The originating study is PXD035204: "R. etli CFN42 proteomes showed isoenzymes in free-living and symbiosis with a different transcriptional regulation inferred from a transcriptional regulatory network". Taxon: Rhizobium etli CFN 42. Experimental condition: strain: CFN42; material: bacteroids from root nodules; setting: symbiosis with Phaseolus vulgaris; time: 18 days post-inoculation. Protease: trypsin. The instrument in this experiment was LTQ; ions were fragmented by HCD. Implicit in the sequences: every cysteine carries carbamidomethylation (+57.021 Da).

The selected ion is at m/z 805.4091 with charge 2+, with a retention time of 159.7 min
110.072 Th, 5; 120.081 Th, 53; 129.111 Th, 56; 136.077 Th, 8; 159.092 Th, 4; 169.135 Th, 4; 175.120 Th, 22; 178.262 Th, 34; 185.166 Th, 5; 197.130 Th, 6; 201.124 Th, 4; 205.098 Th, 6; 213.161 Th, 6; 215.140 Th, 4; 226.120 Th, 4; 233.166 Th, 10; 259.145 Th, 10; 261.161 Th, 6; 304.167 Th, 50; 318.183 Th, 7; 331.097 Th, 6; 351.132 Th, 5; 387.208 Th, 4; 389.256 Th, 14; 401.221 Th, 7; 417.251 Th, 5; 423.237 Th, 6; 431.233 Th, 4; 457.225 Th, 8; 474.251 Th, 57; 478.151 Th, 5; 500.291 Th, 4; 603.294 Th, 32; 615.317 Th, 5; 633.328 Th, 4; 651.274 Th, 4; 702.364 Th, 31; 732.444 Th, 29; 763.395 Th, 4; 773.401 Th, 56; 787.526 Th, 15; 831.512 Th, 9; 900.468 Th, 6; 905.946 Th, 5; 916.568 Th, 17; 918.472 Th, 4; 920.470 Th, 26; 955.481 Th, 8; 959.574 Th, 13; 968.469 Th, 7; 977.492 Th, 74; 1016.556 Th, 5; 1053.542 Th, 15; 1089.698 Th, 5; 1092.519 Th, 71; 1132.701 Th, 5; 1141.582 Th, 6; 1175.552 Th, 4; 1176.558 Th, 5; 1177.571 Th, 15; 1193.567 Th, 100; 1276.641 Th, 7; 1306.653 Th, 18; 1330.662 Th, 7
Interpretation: VGFLTDGFAVEPMAR (0.99)
Modified residues: none
Elemental formula: C73H112N18O21S
Share of listed intensity explained: 65%
Cleavages seen: 10 of 14
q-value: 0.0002
Protein: Maltokinase (RHE_PF00276, Q2JZ20)
Protein positions: 677-691
Organism: Rhizobium etli
Peak assignments: 120.08 imm. F, 175.12 y1, 197.13 int(LT-H2O), 205.10 int(GF), 215.14 int(LT), 233.17 int(FL-CO), 261.16 int(FL), 304.17 b3, 318.18 int(GFL), 387.21 y7(2+), 389.26 a4, 417.25 b4, 457.23 y4-NH3, 474.25 y4, 500.29 b5-H2O, 603.29 y5, 615.32 b6-H2O, 633.33 b6, 702.36 y6, 773.40 y7, 920.47 y8, 977.49 y9, 1092.52 y10, 1175.55 y11-H2O, 1176.56 y11-H2O M+1, 1193.57 y11, 1306.65 y12